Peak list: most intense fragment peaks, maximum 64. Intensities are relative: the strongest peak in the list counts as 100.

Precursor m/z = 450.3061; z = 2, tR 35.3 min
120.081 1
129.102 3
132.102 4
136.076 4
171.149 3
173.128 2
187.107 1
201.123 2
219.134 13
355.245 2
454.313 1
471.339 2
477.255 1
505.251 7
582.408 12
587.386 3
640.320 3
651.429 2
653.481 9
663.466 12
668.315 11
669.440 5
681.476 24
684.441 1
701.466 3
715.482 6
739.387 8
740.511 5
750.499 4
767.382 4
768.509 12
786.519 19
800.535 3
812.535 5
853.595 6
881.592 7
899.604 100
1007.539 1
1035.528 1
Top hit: VVRVKVSL
How sure: high
Next best: none found
PTMs: none; Mass error: +1.4 ppm; Matched intensity: 67%; Cleavages seen: 7 of 7; From protein: Copper-transporting ATPase 2 (ATP7B, P35670); Taxon: Homo sapiens; Neutral mass: 898.598 Da
What each peak is: y1 at 132.102; a2 at 171.149; y2-H2O at 201.123; y2 at 219.134; b3 at 355.245; b4 at 454.313; b5 at 582.408; a6 at 653.481; b6-H2O at 663.466; b6 at 681.476; y6-NH3 at 684.441; y6 at 701.466; a7 at 740.511; b7-H2O at 750.499; b7 at 768.509; y7 at 800.535; precursor at 899.604

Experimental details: Organism: Homo sapiens. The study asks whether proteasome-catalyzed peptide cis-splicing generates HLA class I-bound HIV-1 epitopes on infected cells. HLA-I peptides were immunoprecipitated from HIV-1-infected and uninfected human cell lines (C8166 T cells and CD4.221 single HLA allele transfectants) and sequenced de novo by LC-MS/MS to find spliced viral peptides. Cells lysed, HLA-I complexes immunoprecipitated with W6/32, peptides acid-eluted, RP-HPLC fractionated (odd/even pools without beta2-microglobulin), label-free LC-MS/MS on Orbitrap Fusion Lumos with de novo sequencing. Recorded for this sample: strain: C8166; material: T cell line cells; treatment: uninfected; extract: HLA class I-bound peptides (W6/32 immunoprecipitation). Which protease was used? None; the peptides were measured undigested. The measurements were made on Orbitrap Fusion Lumos.